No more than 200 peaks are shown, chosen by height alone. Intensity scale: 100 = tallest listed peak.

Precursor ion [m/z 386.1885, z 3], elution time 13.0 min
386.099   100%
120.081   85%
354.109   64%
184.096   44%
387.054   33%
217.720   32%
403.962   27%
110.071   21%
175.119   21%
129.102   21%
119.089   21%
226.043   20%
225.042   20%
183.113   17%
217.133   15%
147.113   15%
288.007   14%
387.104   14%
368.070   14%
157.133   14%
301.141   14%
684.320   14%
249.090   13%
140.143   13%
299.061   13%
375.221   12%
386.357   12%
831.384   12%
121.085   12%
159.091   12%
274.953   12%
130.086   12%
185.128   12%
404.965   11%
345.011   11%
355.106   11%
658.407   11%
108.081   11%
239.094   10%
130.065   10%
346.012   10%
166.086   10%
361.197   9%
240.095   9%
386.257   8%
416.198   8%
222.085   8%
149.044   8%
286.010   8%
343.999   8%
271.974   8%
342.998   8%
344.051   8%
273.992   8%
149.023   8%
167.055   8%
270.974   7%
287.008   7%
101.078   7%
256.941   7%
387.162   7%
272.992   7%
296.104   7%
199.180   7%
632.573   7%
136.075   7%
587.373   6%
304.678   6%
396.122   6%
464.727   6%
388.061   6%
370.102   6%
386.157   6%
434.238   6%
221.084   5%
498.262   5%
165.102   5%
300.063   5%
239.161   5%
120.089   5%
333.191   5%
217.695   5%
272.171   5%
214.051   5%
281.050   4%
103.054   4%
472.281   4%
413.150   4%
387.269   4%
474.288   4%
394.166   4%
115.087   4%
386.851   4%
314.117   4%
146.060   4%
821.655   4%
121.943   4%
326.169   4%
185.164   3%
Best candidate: K[Succinyl]PFGEHWR, 99%
Modified residues: succinylation on K1 | Monoisotopic mass: 1155.5461 Da | Precursor mass error: -2.1 ppm | Matched intensity: 17% | Cleavages seen: 6 of 7 | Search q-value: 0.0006 | Organism: Mus musculus
Fragment annotation: 120.08 immonium F; 110.07 immonium H; 175.12 y1; 684.32 y5; 831.38 y6; 121.09 immonium F iso1; 159.09 immonium W; 361.20 y2; 416.20 y6^2; 464.73 y7^2; 498.26 y3; 326.17 b2

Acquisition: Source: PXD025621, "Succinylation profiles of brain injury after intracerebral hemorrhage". Sample from Mus musculus. Sample details: strain: C57BL/6; material: brain tissue; treatment: sham (saline injection); time: 3 days after surgery; extract: succinyllysine-enriched peptides. Digestion protease: trypsin. Instrument and fragmentation method: Q Exactive HF, HCD.